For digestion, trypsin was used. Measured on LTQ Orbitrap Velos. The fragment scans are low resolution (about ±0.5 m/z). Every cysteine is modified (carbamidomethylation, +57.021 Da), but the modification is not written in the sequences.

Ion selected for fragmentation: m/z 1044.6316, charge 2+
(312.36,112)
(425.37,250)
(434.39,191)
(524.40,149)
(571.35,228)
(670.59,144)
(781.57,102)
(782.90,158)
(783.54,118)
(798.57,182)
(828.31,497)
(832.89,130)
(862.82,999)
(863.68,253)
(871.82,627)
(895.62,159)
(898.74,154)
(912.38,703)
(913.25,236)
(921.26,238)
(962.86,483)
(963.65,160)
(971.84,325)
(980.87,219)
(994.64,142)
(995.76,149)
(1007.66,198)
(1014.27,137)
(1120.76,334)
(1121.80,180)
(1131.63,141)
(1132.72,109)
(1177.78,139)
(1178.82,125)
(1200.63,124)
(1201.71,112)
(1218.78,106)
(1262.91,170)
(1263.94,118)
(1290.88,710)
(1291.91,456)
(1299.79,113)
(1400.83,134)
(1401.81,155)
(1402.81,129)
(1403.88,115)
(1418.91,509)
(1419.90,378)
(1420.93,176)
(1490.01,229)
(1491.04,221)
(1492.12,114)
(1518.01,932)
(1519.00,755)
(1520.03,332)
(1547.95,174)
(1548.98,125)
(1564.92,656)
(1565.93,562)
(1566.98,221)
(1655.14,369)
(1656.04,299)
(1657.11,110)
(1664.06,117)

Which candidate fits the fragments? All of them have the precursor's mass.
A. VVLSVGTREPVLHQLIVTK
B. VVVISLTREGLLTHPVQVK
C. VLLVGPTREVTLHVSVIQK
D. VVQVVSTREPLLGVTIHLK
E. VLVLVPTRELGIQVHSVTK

E

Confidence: firm
Peaks accounted for:
312.36	b3
425.37	b4
434.39	y4
524.40	b5
571.35	y5
782.90	y14^2
798.57	y7
828.31	b15^2
871.82	b16^2
921.26	b17^2
971.84	b18^2
1007.66	b9
1120.76	b10
1121.80	b10 iso1
1177.78	b11
1178.82	b11 iso1
1262.91	a12
1290.88	b12
1291.91	b12 iso1
1400.83	b13-H2O
1401.81	b13-NH3
1402.81	b13-NH3 iso1
1418.91	b13
1419.90	b13 iso1
1490.01	a14
1518.01	b14
1519.00	b14 iso1
1547.95	y14-NH3
1548.98	y14-NH3 iso1
1564.92	y14
1565.93	y14 iso1
1655.14	b15
1656.04	b15 iso1
1664.06	y15